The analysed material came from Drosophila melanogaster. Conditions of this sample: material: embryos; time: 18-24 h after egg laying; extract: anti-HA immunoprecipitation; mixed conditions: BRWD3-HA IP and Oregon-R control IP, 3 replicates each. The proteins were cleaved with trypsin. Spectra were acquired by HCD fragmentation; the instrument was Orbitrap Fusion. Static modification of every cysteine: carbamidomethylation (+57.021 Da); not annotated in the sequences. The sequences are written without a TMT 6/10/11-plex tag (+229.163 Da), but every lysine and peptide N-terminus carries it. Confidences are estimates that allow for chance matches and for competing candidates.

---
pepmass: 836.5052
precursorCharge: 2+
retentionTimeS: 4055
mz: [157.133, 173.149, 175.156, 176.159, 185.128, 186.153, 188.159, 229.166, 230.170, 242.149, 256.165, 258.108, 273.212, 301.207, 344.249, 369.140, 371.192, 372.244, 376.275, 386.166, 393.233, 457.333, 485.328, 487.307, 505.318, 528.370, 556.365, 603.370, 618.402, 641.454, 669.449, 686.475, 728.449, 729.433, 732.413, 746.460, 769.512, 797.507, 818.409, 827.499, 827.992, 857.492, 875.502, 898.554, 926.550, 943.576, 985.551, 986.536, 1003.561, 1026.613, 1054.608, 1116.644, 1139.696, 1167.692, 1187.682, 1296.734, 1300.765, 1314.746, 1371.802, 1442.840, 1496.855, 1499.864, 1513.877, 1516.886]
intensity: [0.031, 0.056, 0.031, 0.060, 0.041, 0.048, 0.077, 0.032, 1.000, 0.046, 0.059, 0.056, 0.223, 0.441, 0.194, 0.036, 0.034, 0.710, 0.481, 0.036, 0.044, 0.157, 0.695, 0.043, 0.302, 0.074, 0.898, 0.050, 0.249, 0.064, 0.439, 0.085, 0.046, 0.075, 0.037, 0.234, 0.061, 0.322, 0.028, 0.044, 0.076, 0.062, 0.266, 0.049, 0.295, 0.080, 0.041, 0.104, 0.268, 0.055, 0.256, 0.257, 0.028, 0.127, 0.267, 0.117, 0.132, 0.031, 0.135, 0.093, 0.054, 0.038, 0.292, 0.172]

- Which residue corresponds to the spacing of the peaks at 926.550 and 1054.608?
  The residue matching the gap of 128.058 is glutamine (Q), residue mass 128.059.

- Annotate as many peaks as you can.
  157.133 int(AL-CO) | 185.128 int(AL) | 230.170 intact tag | 242.149 int(LQ) | 256.165 int(ALA) | 258.108 int(QE) | 273.212 a1 | 301.207 b1 | 344.249 a2 | 371.192 int(LQE) | 372.244 b2 | 376.275 y1 | 386.166 int(QEQ) | 457.333 a3 | 485.328 b3 | 487.307 y2-H2O | 505.318 y2 | 528.370 a4 | 556.365 b4 | 618.402 y3 | 641.454 a5 | 669.449 b5 | 728.449 y4-H2O | 729.433 y4-NH3 | 746.460 y4 | 769.512 a6 | 797.507 b6 | 827.499 precursor-H2O++ | 827.992 precursor-NH3++ | 857.492 y5-H2O | 875.502 y5 | 898.554 a7 | 926.550 b7 | 985.551 y6-H2O | 986.536 y6-NH3 | 1003.561 y6 | 1026.613 a8 | 1054.608 b8 | 1116.644 y7 | 1139.696 a9 | 1167.692 b9 | 1187.682 y8 | 1296.734 b10 | 1300.765 y9 | 1371.802 y10

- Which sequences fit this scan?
  AALALQEQLEK
Match confidence: 0.99
Not ruled out: none

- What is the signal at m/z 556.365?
  m/z 556.365: b4, the first 4 residues (AALA), charge 1+.

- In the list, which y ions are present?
  y1, y2, y3, y4, y5, y6, y7, y8, y9 and y10.